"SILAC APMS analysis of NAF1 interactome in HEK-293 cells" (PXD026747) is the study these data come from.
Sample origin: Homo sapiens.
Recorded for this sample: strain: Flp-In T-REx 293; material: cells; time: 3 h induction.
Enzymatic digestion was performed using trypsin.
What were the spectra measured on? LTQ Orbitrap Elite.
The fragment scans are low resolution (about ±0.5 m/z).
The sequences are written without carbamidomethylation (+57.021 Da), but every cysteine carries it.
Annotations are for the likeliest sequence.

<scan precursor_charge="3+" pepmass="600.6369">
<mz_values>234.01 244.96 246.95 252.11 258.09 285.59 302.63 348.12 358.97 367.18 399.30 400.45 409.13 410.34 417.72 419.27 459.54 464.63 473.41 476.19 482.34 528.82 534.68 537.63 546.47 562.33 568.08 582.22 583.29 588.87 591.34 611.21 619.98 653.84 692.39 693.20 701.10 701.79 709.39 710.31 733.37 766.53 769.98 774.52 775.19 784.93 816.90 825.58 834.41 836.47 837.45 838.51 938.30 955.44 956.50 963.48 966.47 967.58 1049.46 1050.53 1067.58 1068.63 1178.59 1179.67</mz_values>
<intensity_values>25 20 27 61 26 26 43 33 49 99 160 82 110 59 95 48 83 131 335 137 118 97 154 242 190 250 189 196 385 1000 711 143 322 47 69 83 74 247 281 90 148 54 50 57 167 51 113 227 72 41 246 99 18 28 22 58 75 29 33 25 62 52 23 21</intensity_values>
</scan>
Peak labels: 252.11 (y2), 399.30 (y3), 562.33 (y4), 709.39 (y5), 837.45 (y6), 419.27 (y6 2+), 966.47 (y7), 1067.58 (y8), 534.68 (y8 2+), 348.12 (b3), 476.19 (b4), 302.63 (b5 2+), 733.37 (b6), 367.18 (b6 2+), 834.41 (b7), 417.72 (b7 2+), 963.48 (b8), 482.34 (b8 2+), 546.47 (b9 2+), 619.98 (b10 2+), 701.79 (b11 2+), 825.58 (b13 2+), 1178.59 (y9-H2O), 653.84 (y10-H2O 2+), 473.41 (b8-H2O 2+), 775.19 (b12 2+ or y12-H2O 2+), 710.31 (y5 isotope), 838.51 (y6 isotope), 967.58 (y7 isotope), 1068.63 (y8 isotope), 1179.67 (y9-H2O isotope)
Possible identities: {"R(+6.02)ANQQETEQFYFTK(+4.03)": "secure, 99%"}
PTMs: a heavy SILAC label on R1 and a SILAC label on K14 | Protein: SLIT-ROBO Rho GTPase-activating protein 2 (SRGAP2, O75044) | Protein's organism: Homo sapiens | Order not shown by the fragments: R1-N3